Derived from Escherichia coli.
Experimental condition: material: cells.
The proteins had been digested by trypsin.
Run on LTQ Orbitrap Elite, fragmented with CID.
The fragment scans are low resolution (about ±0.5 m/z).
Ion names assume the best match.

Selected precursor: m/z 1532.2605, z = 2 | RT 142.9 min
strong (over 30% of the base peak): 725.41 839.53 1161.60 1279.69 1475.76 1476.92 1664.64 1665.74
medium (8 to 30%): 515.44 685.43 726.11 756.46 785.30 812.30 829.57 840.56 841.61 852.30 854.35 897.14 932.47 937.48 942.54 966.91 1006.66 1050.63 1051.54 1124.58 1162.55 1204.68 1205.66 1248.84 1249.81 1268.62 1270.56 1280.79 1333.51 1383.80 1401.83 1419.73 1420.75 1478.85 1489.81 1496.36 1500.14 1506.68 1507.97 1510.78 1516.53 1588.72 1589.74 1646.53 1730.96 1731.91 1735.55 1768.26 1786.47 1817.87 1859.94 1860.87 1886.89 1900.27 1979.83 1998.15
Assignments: 725.41 -> y7, 839.53 -> y8 +N, 1051.54 -> y10 +VL, 1279.69 -> y12 +DI, 1475.76 -> y14 +PV, 1730.96 -> y17 +N[Ammonia-loss]GT, 1859.94 -> y18 +E, 1333.51 -> b11, 1588.72 -> b14 +N[Ammonia-loss]GT, 812.30 -> b7-NH3, 840.56 -> y8 iso1, 1280.79 -> y12 iso1, 1476.92 -> y14 iso1, 1589.74 -> b14 iso1, 1731.91 -> y17 iso1
Peptide: INPIEDM[Oxidation]PYDEN[Ammonia-loss]GTPVDIVLNPLGVPSR (prob. 40%); anything else (prob. 60%)